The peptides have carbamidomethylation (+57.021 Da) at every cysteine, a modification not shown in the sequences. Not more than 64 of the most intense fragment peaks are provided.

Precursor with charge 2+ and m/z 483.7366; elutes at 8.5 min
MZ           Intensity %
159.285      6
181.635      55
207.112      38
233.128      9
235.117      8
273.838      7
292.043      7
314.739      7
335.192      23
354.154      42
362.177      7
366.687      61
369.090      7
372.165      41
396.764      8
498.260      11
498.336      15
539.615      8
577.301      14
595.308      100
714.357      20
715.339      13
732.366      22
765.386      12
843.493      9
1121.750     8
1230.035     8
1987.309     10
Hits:
#1 SFHPYTSK (confidence 99%)
Calculated mass: 965.4607 Da; Matched intensity: 68%; Bond coverage: 4 of 7; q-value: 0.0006; Protein match: Vacuolar membrane protease (PFF1, P38244); Observed mass: 965.459 Da; Termini: one end was not made by the enzyme
Annotated peaks:
207.112	a2
235.117	int(HP)
335.192	y3
354.154	b3-H2O
366.687	y6++
372.165	b3
498.260	y4
577.301	y5-H2O
595.308	y5
714.357	y6-H2O
715.339	y6-NH3
732.366	y6

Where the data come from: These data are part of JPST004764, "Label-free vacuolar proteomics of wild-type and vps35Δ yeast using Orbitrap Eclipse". Species of origin: Saccharomyces cerevisiae. Conditions of this sample: strain: BY4741; material: isolated vacuoles; genotype: wild type; time: stationary phase. Protein digestion was performed with trypsin. The instrument in this experiment was Orbitrap Eclipse; ions were fragmented by HCD.